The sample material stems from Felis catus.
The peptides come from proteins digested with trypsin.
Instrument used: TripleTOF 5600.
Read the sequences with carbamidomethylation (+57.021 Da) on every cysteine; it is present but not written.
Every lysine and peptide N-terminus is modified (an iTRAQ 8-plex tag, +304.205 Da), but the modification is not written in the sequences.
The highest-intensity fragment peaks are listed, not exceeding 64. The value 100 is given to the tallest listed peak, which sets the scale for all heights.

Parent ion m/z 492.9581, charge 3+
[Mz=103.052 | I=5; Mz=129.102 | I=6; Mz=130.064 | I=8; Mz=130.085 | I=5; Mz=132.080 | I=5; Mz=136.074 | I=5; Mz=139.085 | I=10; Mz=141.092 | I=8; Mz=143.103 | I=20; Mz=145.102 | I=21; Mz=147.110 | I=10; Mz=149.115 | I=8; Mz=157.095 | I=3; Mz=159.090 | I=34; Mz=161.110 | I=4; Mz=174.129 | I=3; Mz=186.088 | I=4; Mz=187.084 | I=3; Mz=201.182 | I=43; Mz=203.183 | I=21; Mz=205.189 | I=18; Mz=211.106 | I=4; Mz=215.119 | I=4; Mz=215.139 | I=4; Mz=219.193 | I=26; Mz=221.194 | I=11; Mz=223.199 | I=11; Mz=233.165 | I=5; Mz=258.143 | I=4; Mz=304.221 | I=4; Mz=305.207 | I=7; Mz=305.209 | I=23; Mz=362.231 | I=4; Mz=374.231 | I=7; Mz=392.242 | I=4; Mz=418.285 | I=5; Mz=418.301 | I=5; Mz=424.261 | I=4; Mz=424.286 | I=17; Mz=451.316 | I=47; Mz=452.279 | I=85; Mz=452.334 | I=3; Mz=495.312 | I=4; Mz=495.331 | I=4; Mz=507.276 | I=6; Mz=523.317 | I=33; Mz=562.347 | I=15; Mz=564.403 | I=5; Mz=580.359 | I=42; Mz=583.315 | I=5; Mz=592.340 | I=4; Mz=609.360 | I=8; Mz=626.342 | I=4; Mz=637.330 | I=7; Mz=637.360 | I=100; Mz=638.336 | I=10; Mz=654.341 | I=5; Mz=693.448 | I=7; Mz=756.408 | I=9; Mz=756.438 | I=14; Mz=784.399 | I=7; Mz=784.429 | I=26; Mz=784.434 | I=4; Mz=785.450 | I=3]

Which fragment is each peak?
* 451.316 = y1
* 580.359 = y2
* 693.448 = y3
* 452.279 = b1
* 523.317 = b2
* 637.360 = b3
* 784.429 = b4
* 562.347 = y2-H2O
* 424.286 = a1
* 609.360 = a3
* 756.438 = a4
* 186.088 = internal AN

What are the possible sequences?
FANFIEK - secure, 99%

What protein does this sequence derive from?
Peripherin (PRPH, A0ABI7ZKE3), residues 159 to 165.

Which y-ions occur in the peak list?
y1, y2 and y3.